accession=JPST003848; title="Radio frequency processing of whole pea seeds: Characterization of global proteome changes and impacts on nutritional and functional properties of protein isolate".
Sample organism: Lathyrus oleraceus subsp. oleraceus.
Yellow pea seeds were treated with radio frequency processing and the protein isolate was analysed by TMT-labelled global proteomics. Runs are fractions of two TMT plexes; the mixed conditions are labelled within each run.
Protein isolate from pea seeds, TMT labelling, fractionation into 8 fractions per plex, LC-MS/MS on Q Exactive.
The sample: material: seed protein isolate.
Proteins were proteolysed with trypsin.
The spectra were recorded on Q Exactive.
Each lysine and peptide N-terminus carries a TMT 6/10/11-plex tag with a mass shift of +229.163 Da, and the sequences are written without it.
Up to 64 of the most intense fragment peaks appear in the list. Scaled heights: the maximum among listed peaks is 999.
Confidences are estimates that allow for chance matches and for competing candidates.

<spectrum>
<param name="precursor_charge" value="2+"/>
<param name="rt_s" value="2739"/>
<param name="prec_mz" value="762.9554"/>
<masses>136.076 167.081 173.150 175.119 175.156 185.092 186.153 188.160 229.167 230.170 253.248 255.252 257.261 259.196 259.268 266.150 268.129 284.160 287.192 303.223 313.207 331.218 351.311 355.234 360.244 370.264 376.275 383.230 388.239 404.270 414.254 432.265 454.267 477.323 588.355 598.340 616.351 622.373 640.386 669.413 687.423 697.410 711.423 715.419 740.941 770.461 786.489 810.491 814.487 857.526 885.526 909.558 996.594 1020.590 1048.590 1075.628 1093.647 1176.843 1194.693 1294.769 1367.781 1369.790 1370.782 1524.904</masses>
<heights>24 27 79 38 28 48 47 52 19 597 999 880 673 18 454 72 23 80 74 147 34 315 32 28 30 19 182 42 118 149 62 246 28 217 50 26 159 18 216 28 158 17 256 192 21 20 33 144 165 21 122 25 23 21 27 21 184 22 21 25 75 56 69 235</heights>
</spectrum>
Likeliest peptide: TTPSVVAYTK
Match probability: 0.99
Formula: C64[13C]8H119N13[15N]2O20
Precursor mass error: -0.2 ppm
Bond coverage: 9 of 9
Residues whose order the peaks leave open: none
Assigned peaks: 376.28 -> y1 +K | 477.32 -> y2 +T | 640.39 -> y3 +Y | 711.42 -> y4 +A | 810.49 -> y5 +V | 909.56 -> y6 +V | 996.59 -> y7 +S | 1093.65 -> y8 +P | 1194.69 -> y9 +T | 331.22 -> b1 +T | 432.27 -> b2 +T | 616.35 -> b4 +PS | 715.42 -> b5 +V | 814.49 -> b6 +V | 885.53 -> b7 +A | 1048.59 -> b8 +Y | 622.37 -> y3-H2O | 1075.63 -> y8-H2O | 414.25 -> b2-H2O | 598.34 -> b4-H2O | 697.41 -> b5-H2O | 303.22 -> a1 | 404.27 -> a2 | 588.36 -> a4 | 687.42 -> a5 | 786.49 -> a6 | 857.53 -> a7 | 1020.59 -> a8 | 1524.90 -> prec | 266.15 -> internal PSV-H2O | 284.16 -> internal PSV | 383.23 -> internal PSVV | 454.27 -> internal PSVVA | 136.08 -> imm Y | 230.17 -> tag ion